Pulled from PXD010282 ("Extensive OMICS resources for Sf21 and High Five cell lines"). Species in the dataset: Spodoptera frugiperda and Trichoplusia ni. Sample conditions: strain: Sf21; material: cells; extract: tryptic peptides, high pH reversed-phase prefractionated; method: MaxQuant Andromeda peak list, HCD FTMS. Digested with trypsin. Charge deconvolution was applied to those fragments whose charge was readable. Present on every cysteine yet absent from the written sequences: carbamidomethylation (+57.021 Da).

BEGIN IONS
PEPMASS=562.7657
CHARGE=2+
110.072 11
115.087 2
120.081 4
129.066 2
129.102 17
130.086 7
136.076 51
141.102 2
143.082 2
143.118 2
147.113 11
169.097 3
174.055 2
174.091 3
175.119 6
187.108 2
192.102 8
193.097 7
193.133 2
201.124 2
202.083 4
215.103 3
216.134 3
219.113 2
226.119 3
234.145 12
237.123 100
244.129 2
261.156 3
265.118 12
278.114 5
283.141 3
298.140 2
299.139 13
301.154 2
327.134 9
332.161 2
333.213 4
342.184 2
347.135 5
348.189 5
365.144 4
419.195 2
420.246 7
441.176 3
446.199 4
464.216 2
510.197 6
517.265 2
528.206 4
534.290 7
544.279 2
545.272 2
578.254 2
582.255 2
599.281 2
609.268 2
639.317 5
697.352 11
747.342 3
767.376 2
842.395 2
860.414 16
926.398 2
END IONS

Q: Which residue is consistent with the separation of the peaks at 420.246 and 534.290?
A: Gap 114.044: asparagine (N), residue mass 114.043.

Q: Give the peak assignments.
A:
  147.113 y1
  234.145 y2
  333.213 y3
  420.246 y4
  534.290 y5
  697.352 y6
  860.414 y7
  265.118 b2
  129.102 y1-18
  130.086 y1-17
  216.134 y2-18
  517.265 y5-17
  237.123 a2
  169.097 internal SV-18
  187.108 internal SV
  202.083 internal NS
  278.114 internal YN
  299.139 internal YY-28
  327.134 internal YY
  347.135 internal YNS-18
  365.144 internal YNS
  441.176 internal YYN
  464.216 internal YNSV
  528.206 internal YYNS
  136.076 immonium Y

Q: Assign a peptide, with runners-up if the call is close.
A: TYYYNSVSK
Match confidence: secure

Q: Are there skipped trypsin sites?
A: Zero missed sites.